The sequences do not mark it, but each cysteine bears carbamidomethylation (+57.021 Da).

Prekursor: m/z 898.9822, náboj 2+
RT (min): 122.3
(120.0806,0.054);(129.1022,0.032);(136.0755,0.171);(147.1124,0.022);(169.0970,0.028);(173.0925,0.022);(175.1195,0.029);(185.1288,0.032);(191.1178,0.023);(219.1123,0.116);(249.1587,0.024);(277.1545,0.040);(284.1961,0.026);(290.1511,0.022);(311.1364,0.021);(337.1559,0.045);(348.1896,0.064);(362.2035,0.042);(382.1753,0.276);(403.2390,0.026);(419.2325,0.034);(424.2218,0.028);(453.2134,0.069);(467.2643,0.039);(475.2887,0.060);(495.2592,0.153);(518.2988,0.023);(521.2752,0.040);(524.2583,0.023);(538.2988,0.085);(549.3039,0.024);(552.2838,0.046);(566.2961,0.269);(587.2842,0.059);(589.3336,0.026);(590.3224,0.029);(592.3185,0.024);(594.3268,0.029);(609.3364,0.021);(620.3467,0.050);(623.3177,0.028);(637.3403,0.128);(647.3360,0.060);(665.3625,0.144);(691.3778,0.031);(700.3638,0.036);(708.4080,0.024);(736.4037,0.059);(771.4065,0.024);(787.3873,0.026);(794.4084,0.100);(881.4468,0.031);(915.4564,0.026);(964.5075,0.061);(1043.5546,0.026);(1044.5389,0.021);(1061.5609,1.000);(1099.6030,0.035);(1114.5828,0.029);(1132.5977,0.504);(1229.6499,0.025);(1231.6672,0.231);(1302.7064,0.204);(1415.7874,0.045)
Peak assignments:
- 147.1124: y1 +K
- 362.2035: y3 +SQ
- 475.2887: y4 +I
- 647.3360: y6 +GD
- 794.4084: y7 +F
- 964.5075: y9 +GI
- 1061.5609: y10 +P
- 1132.5977: y11 +A
- 1231.6672: y12 +V
- 1302.7064: y13 +A
- 1415.7874: y14 +L
- 219.1123: b2 +AF
- 382.1753: b3 +Y
- 495.2592: b4 +L
- 566.2961: b5 +A
- 665.3625: b6 +V
- 736.4037: b7 +A
- 129.1022: y1-H2O
- 1043.5546: y10-H2O
- 1044.5389: y10-NH3
- 1114.5828: y11-H2O
- 191.1178: a2
- 467.2643: a4
- 538.2988: a5
- 708.4080: a7
- 169.0970: int(AP)
- 185.1288: int(LA)
- 249.1587: int(YL-CO)
- 277.1545: int(YL)
- 284.1961: int(LAV)
- 311.1364: int(FY)
- 348.1896: int(YLA)
- 424.2218: int(FYL)
- 587.2842: int(PGIFGD)
- 120.0806: Imm-F
- 136.0755: Imm-Y
Interpretation: AFYLAVAPGIFGDISQK 0.99
Modified residues: none
Molecular formula: C86H129N19O23
Calculated monoisotopic mass: 1795.9509 Da
Error: -0.6 ppm
Intensity explained: 81%
Backbone bonds with an ion: 12 of 16
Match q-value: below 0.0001
Measured neutral mass: 1795.950 Da
Stretches of unproven order: A1-F2, G9-I10, G12-D13, S15-Q16

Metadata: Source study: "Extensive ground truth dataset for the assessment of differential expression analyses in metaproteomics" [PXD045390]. Cleavage enzyme: trypsin. The instrument in this experiment was Orbitrap Exploris 480; ions were fragmented by HCD.